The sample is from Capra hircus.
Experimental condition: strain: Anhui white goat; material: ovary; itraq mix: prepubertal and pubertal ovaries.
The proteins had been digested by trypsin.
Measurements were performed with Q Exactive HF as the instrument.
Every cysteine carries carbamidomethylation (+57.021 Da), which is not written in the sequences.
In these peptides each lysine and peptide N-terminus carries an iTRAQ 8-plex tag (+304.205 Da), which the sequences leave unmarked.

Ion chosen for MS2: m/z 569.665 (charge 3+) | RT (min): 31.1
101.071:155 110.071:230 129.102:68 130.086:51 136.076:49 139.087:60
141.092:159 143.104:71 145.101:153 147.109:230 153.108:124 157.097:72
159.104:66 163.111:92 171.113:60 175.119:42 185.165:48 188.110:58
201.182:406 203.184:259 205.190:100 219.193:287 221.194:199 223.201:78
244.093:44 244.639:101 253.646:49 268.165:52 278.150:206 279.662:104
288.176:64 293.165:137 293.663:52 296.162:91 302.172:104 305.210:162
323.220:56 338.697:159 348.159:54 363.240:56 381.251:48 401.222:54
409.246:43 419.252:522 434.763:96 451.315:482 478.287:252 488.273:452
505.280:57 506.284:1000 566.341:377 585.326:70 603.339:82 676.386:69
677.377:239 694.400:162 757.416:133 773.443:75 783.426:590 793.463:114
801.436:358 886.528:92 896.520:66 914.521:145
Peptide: NSPPTIVQDK
Chance of being right: 0.99
Elemental formula: C61[13C]14H127N19[15N]2O23
Theoretical neutral mass: 1705.9824 Da
Measured neutral mass: 1705.973 Da
Annotation:
101.07 Q immonium
244.09 int QD
305.21 whole tag
338.70 y(3)-18^2+
419.25 b(1)
451.32 y(1)
478.29 a(2)
488.27 b(2)-18
506.28 b(2)
566.34 y(2)
585.33 b(3)-18
603.34 b(3)
676.39 y(3)-18
677.38 y(3)-17
694.40 y(3)
773.44 a(5)
783.43 b(5)-18
793.46 y(4)
801.44 b(5)
886.53 a(6)
914.52 b(6)